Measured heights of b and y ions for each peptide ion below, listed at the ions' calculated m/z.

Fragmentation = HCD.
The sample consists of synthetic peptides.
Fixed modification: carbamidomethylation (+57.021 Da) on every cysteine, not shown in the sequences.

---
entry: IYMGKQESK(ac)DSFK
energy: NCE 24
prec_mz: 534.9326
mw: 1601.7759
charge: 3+
mz: [277.155, 381.213, 496.240, 569.791, 598.301, 655.308, 663.822, 745.353, 753.378, 882.420, 1010.479]
ab: [12, 2, 1, 3, 17, 3, 100, 52, 2, 2, 3]
assignment: ["b2", "y3", "y4", "y9(2+)", "y10(2+)", "b11(2+)", "y11(2+)", "y12(2+)", "y6", "y7", "y8"]

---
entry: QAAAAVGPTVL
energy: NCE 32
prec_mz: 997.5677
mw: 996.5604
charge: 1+
mz: [200.103, 231.170, 271.140, 342.177, 413.214, 429.271, 486.292, 512.283, 569.304, 585.361]
ab: [52, 26, 58, 74, 100, 54, 32, 45, 19, 20]
assignment: ["b2", "y2", "b3", "b4", "b5", "y4", "y5", "b6", "b7", "y6"]

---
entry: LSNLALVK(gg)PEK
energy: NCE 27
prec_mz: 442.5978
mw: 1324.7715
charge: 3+
mz: [147.113, 187.108, 201.123, 276.155, 308.177, 315.166, 357.711, 373.208, 414.253, 428.250, 499.287, 506.313, 606.851, 612.372, 615.346, 711.440, 714.414, 827.499, 898.536, 1011.620]
ab: [13, 1, 9, 6, 4, 29, 12, 100, 5, 15, 31, 3, 4, 13, 69, 2, 46, 33, 26, 4]
assignment: ["y1", "y3(2+)", "b2", "y2", "y4(2+)", "b3", "y5(2+)", "y3", "y6(2+)", "b4", "b5", "y8(2+)", "y10(2+)", "b6", "y4", "b7", "y5", "y6", "y7", "y8"]

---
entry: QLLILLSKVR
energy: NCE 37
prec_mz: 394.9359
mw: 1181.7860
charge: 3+
mz: [175.119, 242.150, 245.161, 274.187, 301.703, 355.234, 358.245, 402.282, 468.318, 489.314, 602.398, 715.482, 828.567]
ab: [34, 4, 5, 15, 8, 5, 6, 20, 1, 100, 70, 50, 6]
assignment: ["y1", "b2", "y4(2+)", "y2", "y5(2+)", "b3", "y6(2+)", "y3", "b4", "y4", "y5", "y6", "y7"]

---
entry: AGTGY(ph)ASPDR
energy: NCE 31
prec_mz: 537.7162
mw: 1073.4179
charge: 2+
mz: [129.066, 175.119, 230.114, 287.135, 290.146, 387.199, 423.163, 473.687, 474.231, 502.198, 530.165, 545.268, 788.297, 845.319, 946.367, 1003.388]
ab: [7, 26, 12, 2, 3, 62, 39, 47, 48, 6, 5, 82, 49, 100, 9, 5]
assignment: ["b2", "y1", "b3", "b4", "y2", "y3", "y7(2+)", "y8(2+)", "y4", "y9(2+)", "b5", "y5", "y6", "y7", "y8", "y9"]

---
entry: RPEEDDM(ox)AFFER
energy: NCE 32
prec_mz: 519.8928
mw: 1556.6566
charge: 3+
mz: [175.119, 226.119, 254.161, 299.653, 304.162, 314.140, 371.654, 383.204, 408.689, 445.171, 451.230, 480.690, 512.246, 598.298, 627.273, 669.336, 742.300, 816.371, 889.336, 960.373]
ab: [27, 3, 20, 8, 17, 2, 11, 11, 2, 20, 100, 4, 13, 93, 20, 63, 85, 2, 20, 16]
assignment: ["y1", "y3(2+)", "b2", "y4(2+)", "y2", "b5(2+)", "b6(2+)", "b3", "y6(2+)", "b7(2+)", "y3", "b8(2+)", "b4", "y4", "b5", "y5", "b6", "y6", "b7", "b8"]